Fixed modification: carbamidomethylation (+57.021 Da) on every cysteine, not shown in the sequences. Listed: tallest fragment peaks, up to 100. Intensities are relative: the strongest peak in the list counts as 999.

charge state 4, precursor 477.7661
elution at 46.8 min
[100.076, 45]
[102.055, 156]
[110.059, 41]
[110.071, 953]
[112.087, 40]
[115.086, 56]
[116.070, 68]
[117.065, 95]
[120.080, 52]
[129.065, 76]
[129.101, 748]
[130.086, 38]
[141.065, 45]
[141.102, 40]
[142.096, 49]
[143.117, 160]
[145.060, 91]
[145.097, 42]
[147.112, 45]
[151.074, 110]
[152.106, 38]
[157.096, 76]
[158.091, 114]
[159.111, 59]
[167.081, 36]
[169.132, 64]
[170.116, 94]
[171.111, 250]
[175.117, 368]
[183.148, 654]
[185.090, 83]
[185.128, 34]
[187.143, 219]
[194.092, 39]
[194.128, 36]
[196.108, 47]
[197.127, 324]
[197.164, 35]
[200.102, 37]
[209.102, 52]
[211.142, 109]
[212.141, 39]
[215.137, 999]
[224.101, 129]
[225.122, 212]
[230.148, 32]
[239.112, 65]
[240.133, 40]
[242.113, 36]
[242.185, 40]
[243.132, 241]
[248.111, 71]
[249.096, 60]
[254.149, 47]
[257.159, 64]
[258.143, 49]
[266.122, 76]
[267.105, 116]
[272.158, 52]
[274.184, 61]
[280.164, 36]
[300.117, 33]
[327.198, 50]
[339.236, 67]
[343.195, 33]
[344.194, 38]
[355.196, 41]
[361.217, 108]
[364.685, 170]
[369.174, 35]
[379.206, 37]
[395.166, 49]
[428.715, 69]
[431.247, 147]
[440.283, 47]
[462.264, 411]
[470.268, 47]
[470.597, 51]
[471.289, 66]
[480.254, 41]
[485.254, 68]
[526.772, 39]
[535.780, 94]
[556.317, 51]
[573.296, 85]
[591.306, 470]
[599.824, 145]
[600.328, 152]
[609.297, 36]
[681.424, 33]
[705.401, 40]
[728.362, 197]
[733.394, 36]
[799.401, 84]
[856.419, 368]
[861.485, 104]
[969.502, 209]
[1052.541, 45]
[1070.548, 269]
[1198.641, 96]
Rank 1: IELGSPIKTLGAHETSVR
Chance of being right: 99%
PTMs: none
Molecular formula: C83H142N24O27
Mass error: -6.5 ppm
Explained intensity: 73%
Cleavages seen: 13 of 17
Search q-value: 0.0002
Measured neutral mass: 1907.035 Da
Annotated peaks:
- 102.06: imm(E)
- 110.07: imm(H)
- 112.09: imm(R-NH3)
- 117.07: int. GS-CO
- 129.07: int. GA
- 143.12: int. LG-CO
- 145.06: int. GS
- 157.10: int. SP-CO
- 158.09: y1-NH3
- 167.08: int. SP-H2O
- 171.11: int. LG
- 175.12: y1
- 183.15: int. PI-CO
- 185.09: int. SP
- 209.10: int. AH
- 211.14: int. PI
- 215.14: a2
- 224.10: int. GSP-H2O
- 225.12: b2-H2O
- 230.15: int. KT
- 239.11: int. HE-CO
- 240.13: int. LGS-H2O
- 242.11: int. GSP
- 242.19: int. IK
- 243.13: b2
- 249.10: int. HE-H2O
- 254.15: int. TLG-H2O
- 257.16: y2-NH3
- 258.14: int. LGS
- 266.12: int. GAH
- 267.11: int. HE
- 272.16: int. TLG
- 274.18: y2
- 339.24: int. PIK
- 343.20: int. TLGA
- 344.19: y3-NH3
- 355.20: int. LGSP
- 361.22: y3
- 364.69: y6²⁺
- 379.21: int. LGAH
- 395.17: int. GAHE
- 428.72: y8²⁺
- 440.28: int. PIKT
- 462.26: y4
- 470.27: y13³⁺
- 485.25: y9²⁺
- 526.77: y10-H2O²⁺
- 535.78: y10²⁺
- 573.30: y5-H2O
- 591.31: y5
- 599.82: y11²⁺
- 600.33: y11²⁺+i
- 728.36: y6
- 799.40: y7
- 856.42: y8
- 969.50: y9
- 1052.54: y10-H2O
- 1070.55: y10
- 1198.64: y11

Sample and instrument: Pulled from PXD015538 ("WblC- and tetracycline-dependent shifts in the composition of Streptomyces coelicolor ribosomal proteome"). Sample origin: Streptomyces coelicolor A3(2). Sample conditions: strain: A3(2); material: 70S ribosome fraction; genotype: wild type; treatment: untreated. Proteolytic enzyme: trypsin. Spectra were recorded on Q Exactive using HCD fragmentation.